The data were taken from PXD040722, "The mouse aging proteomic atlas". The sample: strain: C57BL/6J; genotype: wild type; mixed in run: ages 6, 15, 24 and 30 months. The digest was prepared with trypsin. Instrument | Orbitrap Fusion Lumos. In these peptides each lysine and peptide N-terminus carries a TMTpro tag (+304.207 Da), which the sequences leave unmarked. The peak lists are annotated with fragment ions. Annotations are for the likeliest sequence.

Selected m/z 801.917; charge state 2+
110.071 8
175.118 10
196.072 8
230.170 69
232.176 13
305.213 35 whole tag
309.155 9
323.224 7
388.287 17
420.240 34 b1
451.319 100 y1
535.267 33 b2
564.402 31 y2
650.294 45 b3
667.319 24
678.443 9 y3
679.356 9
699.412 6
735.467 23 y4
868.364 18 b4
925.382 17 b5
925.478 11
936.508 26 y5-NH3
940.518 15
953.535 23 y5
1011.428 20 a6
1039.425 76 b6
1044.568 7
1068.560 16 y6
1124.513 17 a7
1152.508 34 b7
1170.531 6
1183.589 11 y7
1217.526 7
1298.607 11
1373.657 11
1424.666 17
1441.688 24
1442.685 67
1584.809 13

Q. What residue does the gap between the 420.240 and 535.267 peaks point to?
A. The gap equals 115.027 and corresponds to aspartate (D), which has a residue mass of 115.027.

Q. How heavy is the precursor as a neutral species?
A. 1601.819 Da = 2 × (m/z − 1.00728).

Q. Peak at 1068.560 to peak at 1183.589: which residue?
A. For a gap of 115.029, the match is aspartate (D), with residue mass 115.027.

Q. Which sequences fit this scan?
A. DDDW[Dioxidation]GNIK (0.90)

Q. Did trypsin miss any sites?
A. Count: 0.

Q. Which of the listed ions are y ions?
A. y1, y2, y3, y4, y5, y6 and y7.